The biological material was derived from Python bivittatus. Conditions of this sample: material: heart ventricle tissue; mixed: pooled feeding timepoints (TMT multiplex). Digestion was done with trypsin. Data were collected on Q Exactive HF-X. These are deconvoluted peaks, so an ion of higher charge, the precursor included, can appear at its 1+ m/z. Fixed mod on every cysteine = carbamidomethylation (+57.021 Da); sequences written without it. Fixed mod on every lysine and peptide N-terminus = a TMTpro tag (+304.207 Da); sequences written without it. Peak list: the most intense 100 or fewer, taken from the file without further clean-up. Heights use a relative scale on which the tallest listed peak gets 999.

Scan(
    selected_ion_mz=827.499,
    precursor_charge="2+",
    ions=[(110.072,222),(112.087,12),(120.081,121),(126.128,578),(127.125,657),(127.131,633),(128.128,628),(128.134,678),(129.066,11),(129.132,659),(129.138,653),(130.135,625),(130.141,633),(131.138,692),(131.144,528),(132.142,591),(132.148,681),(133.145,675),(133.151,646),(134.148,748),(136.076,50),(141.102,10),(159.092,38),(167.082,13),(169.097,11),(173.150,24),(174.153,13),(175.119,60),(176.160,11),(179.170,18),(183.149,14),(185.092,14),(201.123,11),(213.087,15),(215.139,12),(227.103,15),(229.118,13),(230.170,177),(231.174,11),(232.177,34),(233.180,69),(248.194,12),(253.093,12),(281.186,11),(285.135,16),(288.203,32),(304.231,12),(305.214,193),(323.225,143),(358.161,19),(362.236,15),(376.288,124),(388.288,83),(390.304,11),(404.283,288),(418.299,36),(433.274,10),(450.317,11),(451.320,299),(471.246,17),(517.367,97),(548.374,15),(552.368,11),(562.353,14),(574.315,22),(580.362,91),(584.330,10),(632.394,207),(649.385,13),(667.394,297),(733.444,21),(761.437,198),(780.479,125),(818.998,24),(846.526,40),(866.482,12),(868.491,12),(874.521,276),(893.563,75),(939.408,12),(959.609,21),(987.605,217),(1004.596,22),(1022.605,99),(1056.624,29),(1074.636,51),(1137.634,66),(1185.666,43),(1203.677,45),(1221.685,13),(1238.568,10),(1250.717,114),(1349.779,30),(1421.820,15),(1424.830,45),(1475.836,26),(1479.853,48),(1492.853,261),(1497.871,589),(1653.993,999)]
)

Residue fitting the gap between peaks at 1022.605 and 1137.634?
Here the gap is 115.029, a match for aspartate (D) with its residue mass of 115.027.

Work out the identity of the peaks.
precursor at 1653.99; reporter ion at 134.15; reporter ion at 131.14; reporter ion at 132.15; reporter ion at 128.13; reporter ion at 133.15; reporter ion at 129.13; reporter ion at 127.13; reporter ion at 129.14; reporter ion at 133.15; reporter ion at 127.13; reporter ion at 130.14; reporter ion at 128.13; reporter ion at 130.14; reporter ion at 132.14; reporter ion at 126.13; reporter ion at 131.14; y1 at 451.32; y3 at 667.39; b1 at 404.28; b5 at 874.52; b6 at 987.61; b3 at 632.39; b4 at 761.44; tag ion at 305.21; y4 at 780.48; a1 at 376.29; y8 at 1250.72; y6 at 1022.61; b2 at 517.37; y2 at 580.36; y5 at 893.56; y7 at 1137.63; b7 at 1074.64; b8 at 1203.68; b8-H2O at 1185.67; a5 at 846.53; b7-H2O at 1056.62; y6-H2O at 1004.60; a6 at 959.61; a4 at 733.44; int. LDE at 358.16; int. LDEL at 471.25; y2-H2O at 562.35; y3-H2O at 649.39; int. LD at 229.12; int. IS at 201.12

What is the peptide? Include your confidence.
VLDELISEK
Estimated probability: 0.99

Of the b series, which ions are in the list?
b1, b2, b3, b4, b5, b6, b7 and b8.

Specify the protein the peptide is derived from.
Dystrophin-like (LOC103062955, A0A9F5MVI1), residues 1213 to 1221.

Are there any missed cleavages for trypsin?
There are none.

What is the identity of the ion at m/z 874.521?
That's b5 at m/z 874.521, in other words the first 5 residues (VLDEL), charge 1+.